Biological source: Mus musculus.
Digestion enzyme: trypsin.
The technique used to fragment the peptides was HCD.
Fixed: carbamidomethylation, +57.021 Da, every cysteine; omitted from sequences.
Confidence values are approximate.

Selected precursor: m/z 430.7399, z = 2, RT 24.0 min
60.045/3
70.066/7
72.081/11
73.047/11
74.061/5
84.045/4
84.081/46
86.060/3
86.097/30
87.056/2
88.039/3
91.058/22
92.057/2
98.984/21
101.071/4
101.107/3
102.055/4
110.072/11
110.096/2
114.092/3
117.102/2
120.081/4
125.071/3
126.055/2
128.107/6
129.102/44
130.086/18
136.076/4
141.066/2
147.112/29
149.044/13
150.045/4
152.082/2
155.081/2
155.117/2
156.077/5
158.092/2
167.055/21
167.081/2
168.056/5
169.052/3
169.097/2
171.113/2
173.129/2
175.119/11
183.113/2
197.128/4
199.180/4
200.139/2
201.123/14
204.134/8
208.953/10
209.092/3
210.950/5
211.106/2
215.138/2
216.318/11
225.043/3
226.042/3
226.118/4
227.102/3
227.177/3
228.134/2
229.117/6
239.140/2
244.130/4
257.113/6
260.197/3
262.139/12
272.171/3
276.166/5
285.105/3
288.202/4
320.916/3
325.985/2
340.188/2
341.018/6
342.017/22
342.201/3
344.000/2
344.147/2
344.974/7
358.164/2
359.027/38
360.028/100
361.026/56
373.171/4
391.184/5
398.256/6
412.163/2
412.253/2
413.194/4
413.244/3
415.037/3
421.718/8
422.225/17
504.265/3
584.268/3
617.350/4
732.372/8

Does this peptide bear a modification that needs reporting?
Nope.

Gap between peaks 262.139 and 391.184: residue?
The gap comes to 129.045. The residue that fits is glutamate (E), residue mass 129.043.

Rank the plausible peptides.
KDLLEDK (almost certain)

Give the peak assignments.
147.112 → y1
262.139 → y2
391.184 → y3
504.265 → y4
617.350 → y5
732.372 → y6
244.130 → b2
129.102 → y1-H2O
130.086 → y1-NH3
373.171 → y3-H2O
226.118 → b2-H2O
227.102 → b2-NH3
340.188 → b3-NH3
101.107 → a1
422.225 → precursor-NH3++
84.045 → imm(E-H2O)
84.081 → imm(K-NH3)
86.097 → imm(L/I)
88.039 → imm(D)
102.055 → imm(E)

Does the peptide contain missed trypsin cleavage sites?
1, namely after K1.

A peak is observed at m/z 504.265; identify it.
The peak at m/z 504.265 is y4: the last 4 residues (LEDK), charge 1+.

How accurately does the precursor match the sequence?
Theoretical m/z = 430.7398, thus error = +0.2 ppm.

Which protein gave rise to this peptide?
Guanine nucleotide-binding protein subunit alpha-11 (Gna11, P21278), residues 276 to 282.